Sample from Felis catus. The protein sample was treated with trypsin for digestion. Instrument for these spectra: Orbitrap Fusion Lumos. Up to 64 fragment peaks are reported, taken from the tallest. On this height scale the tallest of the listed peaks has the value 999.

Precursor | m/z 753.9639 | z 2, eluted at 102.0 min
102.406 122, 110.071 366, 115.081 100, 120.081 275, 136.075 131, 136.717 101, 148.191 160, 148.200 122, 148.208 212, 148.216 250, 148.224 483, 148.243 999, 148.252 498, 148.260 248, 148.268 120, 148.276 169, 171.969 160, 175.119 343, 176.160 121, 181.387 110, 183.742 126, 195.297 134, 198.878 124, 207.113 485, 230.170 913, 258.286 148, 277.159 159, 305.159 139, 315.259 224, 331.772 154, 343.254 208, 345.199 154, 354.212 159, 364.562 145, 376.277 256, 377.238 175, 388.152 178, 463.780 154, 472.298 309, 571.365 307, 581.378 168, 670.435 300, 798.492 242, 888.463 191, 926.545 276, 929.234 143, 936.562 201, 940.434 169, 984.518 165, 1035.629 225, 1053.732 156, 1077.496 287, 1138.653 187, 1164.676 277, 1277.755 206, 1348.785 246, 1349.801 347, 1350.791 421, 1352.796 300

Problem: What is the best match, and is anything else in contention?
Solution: (tmt)-LQ(deam)VVQQPLPVR
Reliability: almost certain
Could also be: nothing close

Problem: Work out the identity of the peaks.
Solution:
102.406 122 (unknown), 110.071 366 (unknown), 115.081 100 (unknown), 120.081 275 (unknown), 136.075 131 (unknown), 136.717 101 (unknown), 148.191 160 (unknown), 148.200 122 (unknown), 148.208 212 (unknown), 148.216 250 (unknown), 148.224 483 (unknown), 148.243 999 (unknown), 148.252 498 (unknown), 148.260 248 (unknown), 148.268 120 (unknown), 148.276 169 (unknown), 171.969 160 (unknown), 175.119 343 (y1), 176.160 121 (unknown), 181.387 110 (unknown), 183.742 126 (unknown), 195.297 134 (unknown), 198.878 124 (unknown), 207.113 485 (unknown), 230.170 913 (whole tag), 258.286 148 (unknown), 277.159 159 (unknown), 305.159 139 (unknown), 315.259 224 (a1), 331.772 154 (unknown), 343.254 208 (b1), 345.199 154 (unknown), 354.212 159 (y3-NH3), 364.562 145 (unknown), 376.277 256 (unknown), 377.238 175 (unknown), 388.152 178 (unknown), 463.780 154 (unknown), 472.298 309 (b2), 571.365 307 (b3), 581.378 168 (y5), 670.435 300 (b4), 798.492 242 (b5), 888.463 191 (unknown), 926.545 276 (b6), 929.234 143 (unknown), 936.562 201 (y8), 940.434 169 (unknown), 984.518 165 (unknown), 1035.629 225 (y9), 1053.732 156 (unknown), 1077.496 287 (unknown), 1138.653 187 (unknown), 1164.676 277 (y10), 1277.755 206 (unknown), 1348.785 246 (unknown), 1349.801 347 (unknown), 1350.791 421 (unknown), 1352.796 300 (unknown)

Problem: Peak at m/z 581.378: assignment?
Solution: The peak at m/z 581.378 is y5: the last 5 residues (PLPVR), charge 1+.

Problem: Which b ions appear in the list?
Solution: b1, b2, b3, b4, b5 and b6.

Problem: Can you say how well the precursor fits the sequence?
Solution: The m/z calculates to 753.9639, so the error is 0.0 ppm.